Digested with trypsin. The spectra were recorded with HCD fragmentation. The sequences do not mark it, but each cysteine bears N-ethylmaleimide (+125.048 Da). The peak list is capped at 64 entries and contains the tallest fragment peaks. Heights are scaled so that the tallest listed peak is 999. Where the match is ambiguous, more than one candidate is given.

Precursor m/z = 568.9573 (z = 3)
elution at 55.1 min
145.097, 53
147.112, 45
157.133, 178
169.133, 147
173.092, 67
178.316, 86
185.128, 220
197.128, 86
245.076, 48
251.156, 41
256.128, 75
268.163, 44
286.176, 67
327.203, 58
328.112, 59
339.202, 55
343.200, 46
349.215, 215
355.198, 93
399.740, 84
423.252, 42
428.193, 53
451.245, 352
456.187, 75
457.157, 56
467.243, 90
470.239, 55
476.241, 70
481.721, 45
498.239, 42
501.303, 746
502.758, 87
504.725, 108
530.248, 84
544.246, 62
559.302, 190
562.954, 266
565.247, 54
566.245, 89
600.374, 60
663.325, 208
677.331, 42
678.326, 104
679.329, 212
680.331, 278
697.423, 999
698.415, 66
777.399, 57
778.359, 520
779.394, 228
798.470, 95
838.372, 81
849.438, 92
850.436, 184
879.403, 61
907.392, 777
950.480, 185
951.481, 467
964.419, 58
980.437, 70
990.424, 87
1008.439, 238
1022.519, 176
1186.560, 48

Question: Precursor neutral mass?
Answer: The m/z less the proton mass (1.00728), all multiplied by 3, is 1703.850 Da.

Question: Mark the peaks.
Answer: y1 +K 147.112, y5 501.303, y5^2+ 251.156, y6 +V 600.374, y7 +P 697.423, y7^2+ 349.215, y8 +T 798.470, y8^2+ 399.740, b3 +RFF 451.245, b5 +PD 663.325, b6 +D 778.359, b7 +E 907.392, b8 +T 1008.439, b8^2+ 504.725, b8-H2O 990.424, b9-H2O^2+ 544.246, b10-H2O 1186.560, a3 423.252, a7 879.403, precursor-H2O^3+ 562.954, internal PV-CO 169.133, internal PV 197.128, internal DE 245.076, internal PSA 256.128, internal PDD 328.112, internal VPSA 355.198, internal PDDE 457.157

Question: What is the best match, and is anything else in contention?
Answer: RFFPDDETPVPSAVK
Confidence: 0.99